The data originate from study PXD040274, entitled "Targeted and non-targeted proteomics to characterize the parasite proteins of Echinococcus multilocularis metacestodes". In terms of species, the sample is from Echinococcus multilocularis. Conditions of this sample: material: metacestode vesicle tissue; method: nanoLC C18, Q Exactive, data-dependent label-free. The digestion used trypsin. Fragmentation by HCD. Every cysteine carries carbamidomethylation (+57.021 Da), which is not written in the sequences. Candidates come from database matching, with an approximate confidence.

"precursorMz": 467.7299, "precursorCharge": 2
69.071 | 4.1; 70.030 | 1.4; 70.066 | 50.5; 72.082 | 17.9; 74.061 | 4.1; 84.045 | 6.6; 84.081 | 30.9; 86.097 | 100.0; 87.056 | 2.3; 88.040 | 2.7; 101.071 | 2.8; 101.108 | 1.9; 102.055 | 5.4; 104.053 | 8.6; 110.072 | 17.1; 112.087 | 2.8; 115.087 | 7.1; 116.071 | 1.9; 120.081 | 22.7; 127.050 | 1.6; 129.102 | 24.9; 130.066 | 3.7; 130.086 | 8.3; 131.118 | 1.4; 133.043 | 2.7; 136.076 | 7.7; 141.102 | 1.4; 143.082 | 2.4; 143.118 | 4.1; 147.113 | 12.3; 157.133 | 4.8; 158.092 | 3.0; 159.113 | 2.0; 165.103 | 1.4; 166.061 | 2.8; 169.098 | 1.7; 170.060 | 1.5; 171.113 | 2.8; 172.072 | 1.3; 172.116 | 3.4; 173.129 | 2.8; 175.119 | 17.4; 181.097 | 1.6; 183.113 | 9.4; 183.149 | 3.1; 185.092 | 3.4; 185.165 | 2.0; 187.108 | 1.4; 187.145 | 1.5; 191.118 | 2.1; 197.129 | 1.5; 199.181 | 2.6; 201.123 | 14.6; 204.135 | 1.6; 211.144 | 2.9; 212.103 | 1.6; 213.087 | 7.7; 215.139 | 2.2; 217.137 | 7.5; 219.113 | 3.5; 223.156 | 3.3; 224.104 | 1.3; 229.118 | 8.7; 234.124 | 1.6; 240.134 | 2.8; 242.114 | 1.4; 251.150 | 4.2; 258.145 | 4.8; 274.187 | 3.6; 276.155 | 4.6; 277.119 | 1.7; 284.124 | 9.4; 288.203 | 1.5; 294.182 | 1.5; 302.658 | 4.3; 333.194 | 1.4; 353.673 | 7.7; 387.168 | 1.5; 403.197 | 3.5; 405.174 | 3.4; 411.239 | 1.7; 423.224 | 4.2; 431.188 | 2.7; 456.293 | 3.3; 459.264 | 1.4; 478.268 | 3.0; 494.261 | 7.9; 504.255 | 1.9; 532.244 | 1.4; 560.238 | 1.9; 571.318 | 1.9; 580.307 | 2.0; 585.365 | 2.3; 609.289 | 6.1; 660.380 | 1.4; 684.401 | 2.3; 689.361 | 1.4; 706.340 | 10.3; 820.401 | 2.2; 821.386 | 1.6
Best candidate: IDPDAFEK
Certainty: confident
Close rivals: none
Molecular formula: C42H63N9O15; Theoretical neutral mass: 933.4444 Da; Error: +0.9 ppm; Share of listed intensity explained: 60%; From protein: Vesicle-fusing ATPase (EmuJ_000338600, A0A068XVN1); Residues: 446-453; Protein's organism: Echinococcus multilocularis; Measured neutral mass: 933.445 Da; Order taken from the database: I1-D2
Assigned peaks:
70.066 → immonium P
84.045 → immonium E-H2O
84.081 → immonium K-NH3
86.097 → immonium L/I
88.040 → immonium D
101.108 → immonium K
102.055 → immonium E
120.081 → immonium F
129.102 → y1-H2O
130.086 → y1-NH3
147.113 → y1
185.092 → internal-DP-CO
191.118 → internal-AF-CO
201.123 → a2
213.087 → internal-DP
219.113 → internal-AF
229.118 → b2
258.145 → y2-H2O
276.155 → y2
277.119 → internal-FE
284.124 → internal-PDA
353.673 → y6++
423.224 → y3
494.261 → y4
560.238 → internal-PDAFE
609.289 → y5
706.340 → y6